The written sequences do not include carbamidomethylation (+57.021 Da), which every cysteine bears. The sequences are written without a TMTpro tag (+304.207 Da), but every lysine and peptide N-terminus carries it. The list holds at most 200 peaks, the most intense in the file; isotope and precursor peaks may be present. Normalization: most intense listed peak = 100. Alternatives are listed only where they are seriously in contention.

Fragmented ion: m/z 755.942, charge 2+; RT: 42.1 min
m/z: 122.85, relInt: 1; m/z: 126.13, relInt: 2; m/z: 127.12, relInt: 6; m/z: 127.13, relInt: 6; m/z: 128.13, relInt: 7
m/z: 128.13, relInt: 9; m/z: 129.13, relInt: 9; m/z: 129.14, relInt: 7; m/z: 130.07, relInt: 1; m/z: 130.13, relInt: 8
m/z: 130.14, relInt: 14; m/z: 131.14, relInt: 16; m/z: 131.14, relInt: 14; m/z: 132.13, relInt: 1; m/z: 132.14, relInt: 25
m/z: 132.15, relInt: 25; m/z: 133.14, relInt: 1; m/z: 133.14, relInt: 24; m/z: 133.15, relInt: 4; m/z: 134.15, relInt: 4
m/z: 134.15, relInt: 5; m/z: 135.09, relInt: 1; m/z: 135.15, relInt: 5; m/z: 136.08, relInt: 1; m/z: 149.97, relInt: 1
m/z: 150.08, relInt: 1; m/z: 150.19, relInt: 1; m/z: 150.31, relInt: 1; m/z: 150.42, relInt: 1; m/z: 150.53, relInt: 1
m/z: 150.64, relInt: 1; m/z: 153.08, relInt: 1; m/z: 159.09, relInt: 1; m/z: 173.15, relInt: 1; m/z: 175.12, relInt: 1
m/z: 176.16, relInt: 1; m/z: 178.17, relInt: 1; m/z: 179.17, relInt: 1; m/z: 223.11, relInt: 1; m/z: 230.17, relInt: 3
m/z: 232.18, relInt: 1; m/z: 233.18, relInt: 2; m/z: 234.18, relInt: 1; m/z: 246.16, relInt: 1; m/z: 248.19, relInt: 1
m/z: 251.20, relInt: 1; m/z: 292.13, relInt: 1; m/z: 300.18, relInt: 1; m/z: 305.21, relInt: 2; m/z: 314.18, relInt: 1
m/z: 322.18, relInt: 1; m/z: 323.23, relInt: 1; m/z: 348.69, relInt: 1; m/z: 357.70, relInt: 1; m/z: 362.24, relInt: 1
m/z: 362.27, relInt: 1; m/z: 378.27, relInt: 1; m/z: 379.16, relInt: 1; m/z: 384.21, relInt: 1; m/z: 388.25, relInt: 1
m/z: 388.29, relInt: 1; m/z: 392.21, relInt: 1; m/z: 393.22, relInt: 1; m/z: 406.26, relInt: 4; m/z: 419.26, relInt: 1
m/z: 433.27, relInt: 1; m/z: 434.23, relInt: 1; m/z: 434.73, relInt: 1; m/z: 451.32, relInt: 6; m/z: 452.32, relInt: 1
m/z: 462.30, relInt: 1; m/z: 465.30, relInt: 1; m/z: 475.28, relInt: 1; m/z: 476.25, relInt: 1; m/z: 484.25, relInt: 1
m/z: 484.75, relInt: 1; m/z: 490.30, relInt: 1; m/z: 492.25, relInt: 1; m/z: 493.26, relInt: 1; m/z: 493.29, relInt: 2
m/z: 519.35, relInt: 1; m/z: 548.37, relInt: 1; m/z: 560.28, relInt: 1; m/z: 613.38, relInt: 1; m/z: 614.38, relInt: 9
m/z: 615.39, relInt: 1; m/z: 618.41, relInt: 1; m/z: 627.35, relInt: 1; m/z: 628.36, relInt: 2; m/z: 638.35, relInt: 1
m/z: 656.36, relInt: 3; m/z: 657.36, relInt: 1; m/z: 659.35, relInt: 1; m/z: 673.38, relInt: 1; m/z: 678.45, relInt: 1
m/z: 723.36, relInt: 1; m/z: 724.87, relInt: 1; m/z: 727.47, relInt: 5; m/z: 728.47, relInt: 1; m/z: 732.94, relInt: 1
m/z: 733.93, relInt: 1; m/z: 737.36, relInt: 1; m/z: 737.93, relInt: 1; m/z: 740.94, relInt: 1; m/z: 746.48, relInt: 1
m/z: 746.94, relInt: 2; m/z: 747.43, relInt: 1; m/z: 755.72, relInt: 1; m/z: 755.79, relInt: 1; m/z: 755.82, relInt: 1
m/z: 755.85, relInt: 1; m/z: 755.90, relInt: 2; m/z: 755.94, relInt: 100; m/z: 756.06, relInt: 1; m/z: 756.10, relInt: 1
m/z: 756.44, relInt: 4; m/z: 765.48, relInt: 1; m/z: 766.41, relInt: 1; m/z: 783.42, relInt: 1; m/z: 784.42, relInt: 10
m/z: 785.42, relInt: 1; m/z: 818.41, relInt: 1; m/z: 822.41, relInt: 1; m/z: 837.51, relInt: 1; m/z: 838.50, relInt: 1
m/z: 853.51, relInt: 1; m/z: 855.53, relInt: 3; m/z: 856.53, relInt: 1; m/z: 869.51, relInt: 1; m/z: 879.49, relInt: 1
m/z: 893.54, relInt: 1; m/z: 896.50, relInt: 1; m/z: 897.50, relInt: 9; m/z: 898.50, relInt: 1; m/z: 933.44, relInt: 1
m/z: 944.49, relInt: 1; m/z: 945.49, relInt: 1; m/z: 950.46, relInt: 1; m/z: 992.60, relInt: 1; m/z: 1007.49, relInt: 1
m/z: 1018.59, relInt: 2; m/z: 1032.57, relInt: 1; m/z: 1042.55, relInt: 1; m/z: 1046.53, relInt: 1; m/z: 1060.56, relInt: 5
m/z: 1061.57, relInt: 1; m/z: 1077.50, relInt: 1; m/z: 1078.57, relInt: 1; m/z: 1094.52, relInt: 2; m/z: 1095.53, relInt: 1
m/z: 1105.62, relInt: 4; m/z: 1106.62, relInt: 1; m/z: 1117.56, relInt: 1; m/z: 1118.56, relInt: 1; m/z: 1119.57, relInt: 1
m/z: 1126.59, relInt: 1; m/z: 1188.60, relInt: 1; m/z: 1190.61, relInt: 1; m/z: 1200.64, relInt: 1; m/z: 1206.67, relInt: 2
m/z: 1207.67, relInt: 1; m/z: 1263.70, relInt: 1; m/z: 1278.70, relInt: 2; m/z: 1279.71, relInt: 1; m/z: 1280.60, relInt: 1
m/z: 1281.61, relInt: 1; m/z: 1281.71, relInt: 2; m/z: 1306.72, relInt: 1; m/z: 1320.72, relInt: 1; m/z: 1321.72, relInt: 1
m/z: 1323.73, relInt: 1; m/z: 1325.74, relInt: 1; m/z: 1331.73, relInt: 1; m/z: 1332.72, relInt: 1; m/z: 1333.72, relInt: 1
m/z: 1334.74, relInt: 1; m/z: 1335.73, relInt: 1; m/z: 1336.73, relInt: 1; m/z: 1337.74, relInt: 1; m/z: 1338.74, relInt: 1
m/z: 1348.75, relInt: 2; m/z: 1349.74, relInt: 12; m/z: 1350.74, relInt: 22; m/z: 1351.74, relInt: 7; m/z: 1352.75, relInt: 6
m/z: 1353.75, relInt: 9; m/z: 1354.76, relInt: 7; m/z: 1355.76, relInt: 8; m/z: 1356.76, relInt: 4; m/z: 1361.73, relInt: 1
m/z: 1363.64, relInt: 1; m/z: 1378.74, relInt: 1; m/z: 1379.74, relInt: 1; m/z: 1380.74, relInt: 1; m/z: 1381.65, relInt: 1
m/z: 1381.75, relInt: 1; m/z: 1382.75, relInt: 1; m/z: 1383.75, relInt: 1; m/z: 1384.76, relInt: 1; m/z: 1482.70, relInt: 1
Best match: TSYQIYK (secure, 99%)
PTMs: only the fixed ones
Monoisotopic mass: 1509.8688 Da
Share of listed intensity explained: 73%
Cleavages seen: 6 of 6
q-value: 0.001
Protein match: Tetratricopeptide repeat protein 39B (Ttc39b, Q8BYY4)
Position in protein: 204-210
Labelled peaks: [(126.13, "tag reporter"), (127.12, "tag reporter"), (127.13, "tag reporter"), (128.13, "tag reporter"), (128.13, "tag reporter"), (129.13, "tag reporter"), (129.14, "tag reporter"), (130.13, "tag reporter"), (130.14, "tag reporter"), (131.14, "tag reporter"), (131.14, "tag reporter"), (132.14, "tag reporter"), (132.15, "tag reporter"), (133.14, "tag reporter"), (133.14, "tag reporter"), (133.15, "tag reporter"), (134.15, "tag reporter"), (134.15, "tag reporter"), (135.15, "tag reporter"), (136.08, "imm. Y"), (292.13, "internal-YQ"), (305.21, "intact tag"), (378.27, "a1"), (379.16, "internal-SYQ"), (406.26, "b1"), (451.32, "y1"), (452.32, "y1 isotope"), (465.30, "a2"), (475.28, "b2-H2O"), (492.25, "internal-SYQI"), (493.29, "b2"), (614.38, "y2"), (615.39, "y2 isotope"), (628.36, "a3"), (638.35, "b3-H2O"), (656.36, "b3"), (657.36, "b3 isotope"), (727.47, "y3"), (728.47, "y3 isotope"), (746.94, "precursor-H2O++"), (747.43, "precursor-NH3++"), (755.94, "precursor++"), (756.44, "precursor++ isotope"), (766.41, "b4-H2O"), (784.42, "b4"), (785.42, "b4 isotope"), (837.51, "y4-H2O"), (838.50, "y4-NH3"), (855.53, "y4"), (856.53, "y4 isotope"), (869.51, "a5"), (879.49, "b5-H2O"), (897.50, "b5"), (898.50, "b5 isotope"), (1018.59, "y5"), (1032.57, "a6"), (1042.55, "b6-H2O"), (1060.56, "b6"), (1061.57, "b6 isotope"), (1105.62, "y6"), (1106.62, "y6 isotope")]

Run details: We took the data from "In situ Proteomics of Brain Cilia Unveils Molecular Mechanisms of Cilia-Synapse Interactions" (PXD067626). The sample is from Mus musculus. The proteins were cleaved with trypsin. Ion dissociation was performed by HCD.